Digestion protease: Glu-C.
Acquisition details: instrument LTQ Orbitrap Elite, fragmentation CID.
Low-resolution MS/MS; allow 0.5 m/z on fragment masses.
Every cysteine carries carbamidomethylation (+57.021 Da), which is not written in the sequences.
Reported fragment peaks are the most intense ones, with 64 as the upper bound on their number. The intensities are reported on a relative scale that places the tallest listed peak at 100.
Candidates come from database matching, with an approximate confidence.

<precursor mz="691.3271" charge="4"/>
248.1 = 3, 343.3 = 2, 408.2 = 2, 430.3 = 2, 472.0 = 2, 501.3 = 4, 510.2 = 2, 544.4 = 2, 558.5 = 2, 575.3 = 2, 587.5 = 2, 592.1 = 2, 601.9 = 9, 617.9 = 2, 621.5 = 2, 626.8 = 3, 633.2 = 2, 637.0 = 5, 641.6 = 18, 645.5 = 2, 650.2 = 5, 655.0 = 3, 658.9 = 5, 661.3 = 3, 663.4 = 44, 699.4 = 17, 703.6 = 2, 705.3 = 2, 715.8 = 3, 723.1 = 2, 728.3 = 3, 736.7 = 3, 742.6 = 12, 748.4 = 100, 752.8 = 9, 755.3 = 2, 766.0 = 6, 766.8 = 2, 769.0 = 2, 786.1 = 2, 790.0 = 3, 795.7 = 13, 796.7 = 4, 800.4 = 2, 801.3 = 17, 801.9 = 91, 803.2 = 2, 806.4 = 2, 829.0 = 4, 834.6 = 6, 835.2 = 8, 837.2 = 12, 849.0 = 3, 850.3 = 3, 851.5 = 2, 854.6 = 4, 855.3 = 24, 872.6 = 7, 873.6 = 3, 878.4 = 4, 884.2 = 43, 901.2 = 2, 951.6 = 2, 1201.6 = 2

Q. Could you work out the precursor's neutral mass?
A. 2761.279 Da, obtained as 4 × (m/z − 1.00728).

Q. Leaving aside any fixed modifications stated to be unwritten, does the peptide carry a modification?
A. Yes, acetylation on the N-terminus.

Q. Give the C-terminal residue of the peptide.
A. Glutamate [E].

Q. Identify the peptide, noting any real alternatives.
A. [Acetyl]-ASCCPTSRGAAASNKSYTFKGKEIE [very high, 99%]

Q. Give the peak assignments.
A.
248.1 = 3 [?], 343.3 = 2 [?], 408.2 = 2 [?], 430.3 = 2 [?], 472.0 = 2 [?], 501.3 = 4 [?], 510.2 = 2 [?], 544.4 = 2 [?], 558.5 = 2 [?], 575.3 = 2 [y5], 587.5 = 2 [?], 592.1 = 2 [?], 601.9 = 9 [?], 617.9 = 2 [?], 621.5 = 2 [?], 626.8 = 3 [?], 633.2 = 2 [?], 637.0 = 5 [?], 641.6 = 18 [?], 645.5 = 2 [?], 650.2 = 5 [?], 655.0 = 3 [?], 658.9 = 5 [?], 661.3 = 3 [?], 663.4 = 44 [?], 699.4 = 17 [?], 703.6 = 2 [?], 705.3 = 2 [?], 715.8 = 3 [?], 723.1 = 2 [?], 728.3 = 3 [?], 736.7 = 3 [?], 742.6 = 12 [?], 748.4 = 100 [y21+++], 752.8 = 9 [?], 755.3 = 2 [?], 766.0 = 6 [y13++], 766.8 = 2 [?], 769.0 = 2 [?], 786.1 = 2 [?], 790.0 = 3 [?], 795.7 = 13 [?], 796.7 = 4 [?], 800.4 = 2 [?], 801.3 = 17 [?], 801.9 = 91 [y14++], 803.2 = 2 [?], 806.4 = 2 [b7], 829.0 = 4 [?], 834.6 = 6 [?], 835.2 = 8 [?], 837.2 = 12 [y15++], 849.0 = 3 [?], 850.3 = 3 [?], 851.5 = 2 [?], 854.6 = 4 [?], 855.3 = 24 [?], 872.6 = 7 [?], 873.6 = 3 [?], 878.4 = 4 [?], 884.2 = 43 [y24+++], 901.2 = 2 [?], 951.6 = 2 [y8], 1201.6 = 2 [?]

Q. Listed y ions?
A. y5, y8, y13, y14, y15, y21 and y24.

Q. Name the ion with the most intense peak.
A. m/z 748.4 is labelled y21+++, which refers to the last 21 residues (PTSRGAAASNKSYTFKGKEIE), charge 3+.